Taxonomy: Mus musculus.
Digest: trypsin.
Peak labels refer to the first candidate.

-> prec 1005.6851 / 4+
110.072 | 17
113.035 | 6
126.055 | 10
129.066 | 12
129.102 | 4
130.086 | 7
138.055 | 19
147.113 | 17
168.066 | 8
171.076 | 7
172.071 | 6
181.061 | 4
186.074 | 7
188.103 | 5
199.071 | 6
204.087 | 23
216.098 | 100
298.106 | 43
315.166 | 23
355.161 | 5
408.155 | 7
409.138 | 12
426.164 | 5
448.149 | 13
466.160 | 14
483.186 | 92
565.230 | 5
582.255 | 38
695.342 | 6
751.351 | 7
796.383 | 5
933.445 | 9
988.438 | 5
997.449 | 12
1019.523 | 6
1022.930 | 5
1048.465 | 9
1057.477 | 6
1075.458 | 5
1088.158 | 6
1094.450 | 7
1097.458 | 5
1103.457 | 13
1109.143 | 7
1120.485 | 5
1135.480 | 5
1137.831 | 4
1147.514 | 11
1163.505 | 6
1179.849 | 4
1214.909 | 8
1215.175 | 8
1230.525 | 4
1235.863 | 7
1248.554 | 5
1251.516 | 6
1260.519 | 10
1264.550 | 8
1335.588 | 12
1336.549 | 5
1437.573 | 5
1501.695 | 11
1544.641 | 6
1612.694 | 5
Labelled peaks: 216.098: b2, 483.186: y4, 298.106: y2, 582.255: y5, 315.166: b3, 110.072: immonium H, 147.113: y1, 466.160: y4-NH3, 409.138: y3-NH3, 1501.695: y13, 933.445: y8, 1048.465: y9, 751.351: y13^2, 130.086: y1-NH3, 1235.863: y33^3, 408.155: y3-H2O, 1109.143: b30^3, 695.342: y6, 199.071: b2-NH3, 1163.505: y31^3, 1251.516: b23-NH3^2, 1022.930: b18^2, 796.383: y7, 1075.458: b29^3, 188.103: a2, 355.161: internal QPE, 565.230: y5-NH3, 988.438: y18^2, 426.164: y3, 129.102: y1-H2O, 1179.849: b32^3
Top candidate: TNVC[Carbamidomethyl]GM[Oxidation]IQGTRDDADWAHGDSSQPEQVDHTLVGQC[Trioxidation]K
Probability correct: 0.25
Alternative assignments: TNVC[Carbamidomethyl]GMIQGTRDDADW[Oxidation]AHGDSSQPEQVDHTLVGQC[Trioxidation]K, 0.10
Observed mass: 4018.711 Da